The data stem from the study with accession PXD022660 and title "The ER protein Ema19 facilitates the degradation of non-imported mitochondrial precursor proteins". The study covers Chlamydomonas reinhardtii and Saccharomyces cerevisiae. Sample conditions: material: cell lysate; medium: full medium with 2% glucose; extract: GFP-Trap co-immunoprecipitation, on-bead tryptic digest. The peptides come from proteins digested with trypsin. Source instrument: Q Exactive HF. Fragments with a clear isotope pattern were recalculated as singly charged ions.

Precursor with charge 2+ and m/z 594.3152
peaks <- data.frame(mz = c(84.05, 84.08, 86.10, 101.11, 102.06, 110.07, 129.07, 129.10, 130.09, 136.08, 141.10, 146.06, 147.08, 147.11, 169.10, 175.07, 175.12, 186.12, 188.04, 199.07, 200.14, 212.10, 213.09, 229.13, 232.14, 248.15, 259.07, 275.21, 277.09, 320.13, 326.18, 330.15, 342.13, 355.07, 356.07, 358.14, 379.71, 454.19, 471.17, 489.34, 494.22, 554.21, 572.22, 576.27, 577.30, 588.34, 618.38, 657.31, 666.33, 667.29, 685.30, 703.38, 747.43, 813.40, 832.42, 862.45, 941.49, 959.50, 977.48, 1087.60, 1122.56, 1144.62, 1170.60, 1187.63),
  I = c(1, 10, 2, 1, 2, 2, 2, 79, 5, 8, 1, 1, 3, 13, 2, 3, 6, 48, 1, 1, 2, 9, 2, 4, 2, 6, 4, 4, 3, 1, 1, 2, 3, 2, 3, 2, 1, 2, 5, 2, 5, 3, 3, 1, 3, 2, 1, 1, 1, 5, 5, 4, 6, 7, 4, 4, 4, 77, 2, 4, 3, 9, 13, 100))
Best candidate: [Carbamyl]-GKPDEETLKK 0.80; else something else 0.20
Observed mass: 1186.616 Da
Explained peaks:
mz,ion
147.11,y1
275.21,y2
489.34,y4
618.38,y5
747.43,y6
862.45,y7
959.50,y8
1087.60,y9
229.13,b2
326.18,b3
129.10,y1-H2O
130.09,y1-NH3
941.49,y8-H2O
212.10,b2-NH3
1187.63,precursor
342.13,internal-PDE
471.17,internal-PDEE
572.22,internal-PDEET
685.30,internal-PDEETL
84.05,immonium E-H2O
84.08,immonium K-NH3
86.10,immonium L/I
101.11,immonium K
102.06,immonium E